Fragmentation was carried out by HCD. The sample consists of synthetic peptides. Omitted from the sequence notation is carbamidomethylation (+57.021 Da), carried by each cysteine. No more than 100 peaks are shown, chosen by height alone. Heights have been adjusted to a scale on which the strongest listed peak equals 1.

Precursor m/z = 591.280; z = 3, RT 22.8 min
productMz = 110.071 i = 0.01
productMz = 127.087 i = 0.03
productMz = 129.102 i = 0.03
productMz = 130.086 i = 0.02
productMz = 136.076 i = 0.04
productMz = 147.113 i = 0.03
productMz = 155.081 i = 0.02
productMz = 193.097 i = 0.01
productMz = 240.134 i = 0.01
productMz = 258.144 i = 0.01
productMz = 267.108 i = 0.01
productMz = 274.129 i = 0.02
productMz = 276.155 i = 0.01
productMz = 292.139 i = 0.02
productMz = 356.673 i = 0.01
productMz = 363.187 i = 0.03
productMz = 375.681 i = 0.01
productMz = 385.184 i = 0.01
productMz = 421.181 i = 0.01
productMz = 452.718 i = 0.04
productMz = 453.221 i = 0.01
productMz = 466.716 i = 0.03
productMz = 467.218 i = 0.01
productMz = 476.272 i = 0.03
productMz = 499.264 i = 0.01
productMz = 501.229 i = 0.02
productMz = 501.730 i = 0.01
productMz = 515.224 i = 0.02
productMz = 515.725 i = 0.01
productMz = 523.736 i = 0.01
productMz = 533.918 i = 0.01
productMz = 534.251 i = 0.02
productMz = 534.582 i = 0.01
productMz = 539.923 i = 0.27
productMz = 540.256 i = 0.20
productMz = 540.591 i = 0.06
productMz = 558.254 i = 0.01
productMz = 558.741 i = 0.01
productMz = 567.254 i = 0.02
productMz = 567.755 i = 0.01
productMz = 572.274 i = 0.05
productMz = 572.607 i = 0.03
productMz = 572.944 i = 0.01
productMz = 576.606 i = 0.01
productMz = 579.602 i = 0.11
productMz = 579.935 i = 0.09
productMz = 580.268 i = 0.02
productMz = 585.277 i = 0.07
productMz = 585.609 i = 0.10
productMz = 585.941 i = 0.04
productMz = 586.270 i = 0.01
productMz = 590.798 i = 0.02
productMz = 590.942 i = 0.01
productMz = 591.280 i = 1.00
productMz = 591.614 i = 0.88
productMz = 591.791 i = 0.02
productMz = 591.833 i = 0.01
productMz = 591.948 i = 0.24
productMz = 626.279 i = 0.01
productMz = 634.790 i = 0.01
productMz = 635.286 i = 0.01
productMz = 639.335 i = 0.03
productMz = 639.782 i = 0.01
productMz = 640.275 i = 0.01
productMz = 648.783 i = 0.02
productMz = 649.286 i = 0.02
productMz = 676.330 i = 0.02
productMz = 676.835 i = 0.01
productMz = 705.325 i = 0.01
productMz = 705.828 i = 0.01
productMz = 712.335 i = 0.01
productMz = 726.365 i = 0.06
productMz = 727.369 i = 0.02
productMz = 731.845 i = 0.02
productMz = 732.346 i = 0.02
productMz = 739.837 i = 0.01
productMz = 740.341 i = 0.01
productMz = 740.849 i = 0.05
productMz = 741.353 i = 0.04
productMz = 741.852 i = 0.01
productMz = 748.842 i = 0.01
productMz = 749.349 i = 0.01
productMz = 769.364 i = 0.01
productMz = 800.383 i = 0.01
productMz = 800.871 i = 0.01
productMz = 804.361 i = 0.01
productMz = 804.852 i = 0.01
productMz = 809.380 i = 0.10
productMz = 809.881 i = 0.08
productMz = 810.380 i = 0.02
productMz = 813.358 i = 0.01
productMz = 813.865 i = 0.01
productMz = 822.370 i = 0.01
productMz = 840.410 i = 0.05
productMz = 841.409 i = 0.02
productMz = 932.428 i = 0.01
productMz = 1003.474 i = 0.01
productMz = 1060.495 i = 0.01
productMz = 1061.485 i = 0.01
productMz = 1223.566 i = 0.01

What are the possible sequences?
GPHEKYGYNSYLSEK, 0.99

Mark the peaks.
147.11  y1
276.16  y2
363.19  y3
476.27  y4
639.34  y5
726.37  y6
840.41  y7
1003.47  y8
1060.50  y9
1223.57  y10
676.33  y11++
740.85  y12++
809.38  y13++
539.92  y13+++
572.27  y14+++
155.08  b2
292.14  b3
421.18  b4
712.34  b6
356.67  b6++
769.36  b7
385.18  b7++
932.43  b8
466.72  b8++
523.74  b9++
567.25  b10++
648.78  b11++
705.33  b12++
748.84  b13++
813.36  b14++
129.10  y1-H2O
130.09  y1-NH3
258.14  y2-H2O
731.85  y12-H2O++
800.38  y13-H2O++
800.87  y13-NH3++
274.13  b3-H2O
515.22  b9-NH3++
558.25  b10-H2O++
558.74  b10-NH3++
639.78  b11-H2O++
640.28  b11-NH3++
739.84  b13-H2O++
804.36  b14-H2O++
804.85  b14-NH3++
127.09  a2
585.28  prec-H2O+++
585.61  prec-NH3+++
591.28  prec+++
267.11  internal-HE
110.07  imm H
136.08  imm Y
467.22  b8++ 13C
515.73  b9-NH3++ 13C
540.26  y13+++ 13C
540.59  y13+++ 13C2
567.76  b10++ 13C
572.61  y14+++ 13C
572.94  y14+++ 13C2
585.94  prec-NH3+++ 13C
586.27  prec-NH3+++ 13C2
591.61  prec+++ 13C
591.95  prec+++ 13C2
649.29  b11++ 13C
676.84  y11++ 13C
705.83  b12++ 13C
727.37  y6 13C
732.35  y12-H2O++ 13C
740.34  b13-H2O++ 13C
741.35  y12++ 13C
741.85  y12++ 13C2
749.35  b13++ 13C
809.88  y13++ 13C
810.38  y13++ 13C2
813.87  b14++ 13C
841.41  y7 13C